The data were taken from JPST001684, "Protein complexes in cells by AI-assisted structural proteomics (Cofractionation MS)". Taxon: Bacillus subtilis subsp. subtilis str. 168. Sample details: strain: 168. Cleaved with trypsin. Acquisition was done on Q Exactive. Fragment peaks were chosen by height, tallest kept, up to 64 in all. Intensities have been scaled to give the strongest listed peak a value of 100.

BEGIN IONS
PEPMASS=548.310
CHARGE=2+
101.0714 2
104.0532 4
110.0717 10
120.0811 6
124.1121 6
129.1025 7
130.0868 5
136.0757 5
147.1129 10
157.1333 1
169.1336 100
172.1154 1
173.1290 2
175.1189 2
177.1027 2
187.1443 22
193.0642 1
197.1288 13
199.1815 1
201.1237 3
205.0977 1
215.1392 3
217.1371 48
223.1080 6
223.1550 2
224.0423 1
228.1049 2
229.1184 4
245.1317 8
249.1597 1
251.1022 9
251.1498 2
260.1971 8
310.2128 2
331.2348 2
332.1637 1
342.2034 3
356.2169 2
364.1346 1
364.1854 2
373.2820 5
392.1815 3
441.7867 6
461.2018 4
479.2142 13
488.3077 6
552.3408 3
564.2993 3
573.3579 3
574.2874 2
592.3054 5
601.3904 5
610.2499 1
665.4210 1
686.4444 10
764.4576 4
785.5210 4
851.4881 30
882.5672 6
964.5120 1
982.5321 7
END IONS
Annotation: 147.1129 (y1); 260.1971 (y2); 373.2820 (y3); 488.3077 (y4); 601.3904 (y5); 764.4576 (y6); 851.4881 (y7); 982.5321 (y8); 245.1317 (b2); 332.1637 (b3); 129.1025 (y1-H2O); 130.0868 (y1-NH3); 964.5120 (y8-H2O); 217.1371 (a2); 342.2034 (IDI internal); 364.1854 (SYI internal); 392.1815 (YID internal); 479.2142 (SYID internal); 104.0532 (imm. M); 136.0757 (imm. Y)
Peptide: LMSYIDILK 99%
Molecular formula: C51H86N10O14S | Monoisotopic mass: 1094.6046 Da | Share of listed intensity explained: 40% | Source protein: Uncharacterized protein YuxH (yuxH, P14203) | Location: 132-140 | Organism: Bacillus subtilis | Precursor neutral mass: 1094.605 Da